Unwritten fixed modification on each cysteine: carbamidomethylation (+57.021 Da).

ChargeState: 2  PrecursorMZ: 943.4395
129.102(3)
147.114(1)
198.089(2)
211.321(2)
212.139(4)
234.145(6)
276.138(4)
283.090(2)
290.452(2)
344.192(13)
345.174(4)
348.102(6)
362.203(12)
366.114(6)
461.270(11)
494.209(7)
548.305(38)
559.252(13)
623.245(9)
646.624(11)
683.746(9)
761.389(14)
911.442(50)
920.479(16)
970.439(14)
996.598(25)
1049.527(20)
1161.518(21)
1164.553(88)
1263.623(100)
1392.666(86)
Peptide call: M(+15.99)SMKEVDEQMLSVQSK 0.55; else MSM(+15.99)KEVDEQMLSVQSK 0.45
Same sequence; the site is what is uncertain.
From protein: Tubulin beta-4A chain (TUBB4A, Q3ZBU7)
Position in protein: 321-336
Organism: Bos taurus
Observed mass: 1884.864 Da
Peak annotations (best match): 129.102: y1-H2O, 147.114: y1, 234.145: y2, 344.192: y3-H2O, 345.174: y3-NH3, 348.102: b3-H2O, 362.203: y3, 366.114: b3, 461.270: y4, 494.209: b4, 548.305: y5, 559.252: b5-CH4SO, 623.245: b5, 911.442: precursor-CH4SO++, 920.479: y8, 1049.527: y9, 1164.553: y10, 1263.623: y11, 1392.666: y12

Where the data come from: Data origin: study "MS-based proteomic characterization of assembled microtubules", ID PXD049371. The sample comes from Bos taurus. Sample details: material: purified brain tubulin; treatment: none (purified tubulin). Proteins were subjected to digestion with trypsin. Which instrument? Q Exactive HF.